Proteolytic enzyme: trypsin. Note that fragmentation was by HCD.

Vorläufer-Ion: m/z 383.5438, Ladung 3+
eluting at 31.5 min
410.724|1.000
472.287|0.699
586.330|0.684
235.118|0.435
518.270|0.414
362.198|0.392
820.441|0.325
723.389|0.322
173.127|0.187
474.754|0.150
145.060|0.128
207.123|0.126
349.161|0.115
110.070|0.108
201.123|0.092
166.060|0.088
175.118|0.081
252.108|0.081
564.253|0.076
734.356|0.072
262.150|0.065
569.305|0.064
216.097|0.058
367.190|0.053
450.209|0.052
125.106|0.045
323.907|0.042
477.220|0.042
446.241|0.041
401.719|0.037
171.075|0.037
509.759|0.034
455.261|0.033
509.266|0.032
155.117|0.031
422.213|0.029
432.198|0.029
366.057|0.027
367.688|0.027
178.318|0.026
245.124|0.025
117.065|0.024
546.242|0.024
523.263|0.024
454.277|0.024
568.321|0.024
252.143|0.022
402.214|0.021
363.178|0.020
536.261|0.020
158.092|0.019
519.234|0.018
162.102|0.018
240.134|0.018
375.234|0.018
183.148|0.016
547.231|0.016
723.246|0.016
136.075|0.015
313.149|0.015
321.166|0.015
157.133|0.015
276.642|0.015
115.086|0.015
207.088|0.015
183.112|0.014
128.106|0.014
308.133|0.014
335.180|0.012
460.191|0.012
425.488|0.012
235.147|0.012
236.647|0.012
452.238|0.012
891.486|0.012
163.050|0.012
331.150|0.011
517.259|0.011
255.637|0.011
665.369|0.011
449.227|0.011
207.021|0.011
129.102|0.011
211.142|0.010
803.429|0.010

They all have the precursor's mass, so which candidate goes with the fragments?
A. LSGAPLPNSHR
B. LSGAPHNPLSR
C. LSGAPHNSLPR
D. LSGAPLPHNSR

Answer: B
Number of matched b and y ions: 10 for A, 15 for B, 13 for C and 11 for D.

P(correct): 99%
Identified fragments:
m/z 410.724: y7^2
m/z 472.287: y4
m/z 586.330: y5
m/z 235.118: int PH
m/z 518.270: y10^2
m/z 362.198: y6^2
m/z 820.441: y7
m/z 723.389: y6
m/z 173.127: a2
m/z 474.754: y9^2
m/z 145.060: int SG
m/z 207.123: int PH-CO
m/z 349.161: int PHN
m/z 110.070: imm H
m/z 201.123: b2
m/z 175.118: y1
m/z 252.108: int HN
m/z 262.150: y2
m/z 569.305: y5-NH3
m/z 216.097: int SGA
m/z 446.241: y8^2
m/z 401.719: y7-H2O^2
m/z 509.759: y10-NH3^2
m/z 455.261: y4-NH3
m/z 509.266: y10-H2O^2
m/z 245.124: y2-NH3
m/z 117.065: int SG-CO
m/z 454.277: y4-H2O
m/z 568.321: y5-H2O
m/z 402.214: y7-NH3^2
m/z 363.178: int GAPH
m/z 158.092: y1-NH3
m/z 240.134: b3-H2O
m/z 375.234: y3
m/z 183.148: int PL-CO
m/z 313.149: int SGAP
m/z 183.112: b2-H2O
m/z 236.647: y4^2
m/z 891.486: y8
m/z 211.142: int PL